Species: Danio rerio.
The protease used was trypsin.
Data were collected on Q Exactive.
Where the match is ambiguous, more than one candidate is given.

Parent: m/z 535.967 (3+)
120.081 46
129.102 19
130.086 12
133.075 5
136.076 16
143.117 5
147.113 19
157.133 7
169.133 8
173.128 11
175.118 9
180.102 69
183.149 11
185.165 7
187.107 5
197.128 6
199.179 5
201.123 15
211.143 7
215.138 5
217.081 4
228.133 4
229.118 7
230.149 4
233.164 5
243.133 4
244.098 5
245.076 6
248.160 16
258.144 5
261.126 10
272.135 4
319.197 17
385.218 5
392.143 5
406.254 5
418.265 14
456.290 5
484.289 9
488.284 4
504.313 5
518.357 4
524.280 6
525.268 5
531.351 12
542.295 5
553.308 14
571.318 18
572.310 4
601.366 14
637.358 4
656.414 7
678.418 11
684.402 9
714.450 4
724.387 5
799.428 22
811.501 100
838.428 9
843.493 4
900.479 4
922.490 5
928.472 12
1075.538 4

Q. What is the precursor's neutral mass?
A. 1604.879 Da, found by subtracting 1.00728 from the m/z and multiplying the difference by 3.

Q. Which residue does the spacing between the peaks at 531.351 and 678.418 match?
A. Here the gap is 147.067, a match for phenylalanine (F) with its residue mass of 147.068.

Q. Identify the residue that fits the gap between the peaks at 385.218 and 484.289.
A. Subtraction gives 99.071, which matches the residue mass of valine (V) (99.068).

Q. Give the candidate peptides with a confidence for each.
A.
- DRLVSLDEFLVATK (99%)

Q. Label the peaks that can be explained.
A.
120.081: imm F
799.428: b7
147.113: y1
129.102: y1-H2O
571.318: b5
319.197: y3
248.160: y2
201.123: y4-NH3^2
418.265: y4
553.308: b5-H2O
130.086: y1-NH3
928.472: b8
531.351: y5
678.418: y6
684.402: b6
484.289: b4
922.490: y8
456.290: a4
385.218: b3
392.143: internal DEF
900.479: a8
272.135: b2
230.149: y2-H2O
1075.538: b9

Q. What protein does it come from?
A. Nucleobindin-2a isoform X1 (nucb2a, A0AC58FXX9), residues 312 to 325.

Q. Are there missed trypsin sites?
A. Yes, 1; the enzyme did not cut after R2.

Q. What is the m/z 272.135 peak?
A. The peak at m/z 272.135 is the ion b2, which here means the first 2 residues (DR), charge 1+.

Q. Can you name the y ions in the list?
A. y1, y2, y3, y4, y5, y6 and y8.